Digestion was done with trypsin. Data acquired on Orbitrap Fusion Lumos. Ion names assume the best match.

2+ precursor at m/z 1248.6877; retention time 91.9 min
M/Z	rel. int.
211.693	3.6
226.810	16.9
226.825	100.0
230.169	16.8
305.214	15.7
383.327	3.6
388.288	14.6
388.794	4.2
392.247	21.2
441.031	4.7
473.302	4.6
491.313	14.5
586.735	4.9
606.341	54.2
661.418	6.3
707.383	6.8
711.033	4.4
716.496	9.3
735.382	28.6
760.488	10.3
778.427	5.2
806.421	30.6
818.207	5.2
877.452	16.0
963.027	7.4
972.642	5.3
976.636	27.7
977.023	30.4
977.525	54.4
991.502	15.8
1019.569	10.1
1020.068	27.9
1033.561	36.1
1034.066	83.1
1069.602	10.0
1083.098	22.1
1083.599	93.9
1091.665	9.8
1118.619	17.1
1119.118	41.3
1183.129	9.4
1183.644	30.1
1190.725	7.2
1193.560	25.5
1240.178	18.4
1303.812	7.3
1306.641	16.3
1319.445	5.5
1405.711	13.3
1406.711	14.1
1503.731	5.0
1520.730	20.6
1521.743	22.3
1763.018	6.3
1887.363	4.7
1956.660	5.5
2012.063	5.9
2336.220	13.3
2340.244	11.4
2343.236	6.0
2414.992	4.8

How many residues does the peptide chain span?
Residues: 18.

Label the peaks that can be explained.
976.636 y6 | 1091.665 y7 | 1190.725 y8 | 1303.812 y9 | 392.247 b1 | 491.313 b2 | 606.341 b3 | 735.382 b4 | 806.421 b5 | 877.452 b6 | 991.502 b7 | 1193.560 b9 | 1306.641 b10 | 1405.711 b11 | 1520.730 b12 | 977.023 b13 2+ | 1033.561 b14 2+ | 1083.098 b15 2+ | 1118.619 b16 2+ | 1183.129 b17 2+ | 473.302 b2-H2O | 707.383 a4 | 778.427 a5 | 1240.178 prec-NH3 2+ | 661.418 int(DK(+304.21)L) | 716.496 int(K(+304.21)LVA) | 760.488 int(IVDK(+304.21)) | 305.214 intact tag | 977.525 b13 2+ isotope | 1034.066 b14 2+ isotope | 1119.118 b16 2+ isotope | 1406.711 b11 isotope | 1521.743 b12 isotope

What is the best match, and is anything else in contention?
1. (+304.21)-SVDEAANSDIVDK(+304.21)LVAEL	99%

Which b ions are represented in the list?
b1, b2, b3, b4, b5, b6, b7, b9, b10, b11, b12, b13, b14, b15, b16 and b17.